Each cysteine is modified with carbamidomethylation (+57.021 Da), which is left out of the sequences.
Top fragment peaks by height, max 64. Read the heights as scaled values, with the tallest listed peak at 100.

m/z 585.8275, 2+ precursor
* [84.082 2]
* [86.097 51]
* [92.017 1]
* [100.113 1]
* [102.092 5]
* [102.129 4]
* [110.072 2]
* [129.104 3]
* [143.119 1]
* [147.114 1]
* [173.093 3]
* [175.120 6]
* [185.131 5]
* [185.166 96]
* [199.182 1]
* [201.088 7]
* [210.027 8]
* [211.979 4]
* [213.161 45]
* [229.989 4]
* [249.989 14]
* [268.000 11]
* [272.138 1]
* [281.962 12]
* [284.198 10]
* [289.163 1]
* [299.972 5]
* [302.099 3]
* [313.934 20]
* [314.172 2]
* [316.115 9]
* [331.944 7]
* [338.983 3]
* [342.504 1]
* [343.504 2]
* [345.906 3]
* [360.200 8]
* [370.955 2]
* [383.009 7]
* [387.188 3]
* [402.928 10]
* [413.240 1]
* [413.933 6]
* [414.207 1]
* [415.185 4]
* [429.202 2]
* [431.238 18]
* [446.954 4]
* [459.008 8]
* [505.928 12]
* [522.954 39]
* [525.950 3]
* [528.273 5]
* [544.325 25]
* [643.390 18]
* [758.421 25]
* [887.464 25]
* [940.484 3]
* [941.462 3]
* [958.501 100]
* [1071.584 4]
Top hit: VIAEDVLAANR (prob. 0.99)
PTMs: none
Formula: C50H87N15O17
Monoisotopic mass: 1169.6404 Da
Matched intensity: 68%
Backbone bonds with an ion: 10 of 10
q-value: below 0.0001
Fragment annotation:
86.097 → imm L/I
173.093 → AE-CO internal
175.120 → y1
185.131 → IA internal
185.166 → a2
201.088 → AE internal
213.161 → b2
272.138 → y2-NH3
284.198 → b3
289.163 → y2
314.172 → IAE internal
316.115 → AED internal
360.200 → y3
413.240 → b4
415.185 → AEDV internal
429.202 → IAED internal
431.238 → y4
528.273 → b5
544.325 → y5
643.390 → y6
758.421 → y7
887.464 → y8
940.484 → y9-H2O
958.501 → y9
1071.584 → y10

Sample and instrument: Digest: trypsin. Data were collected on Q Exactive.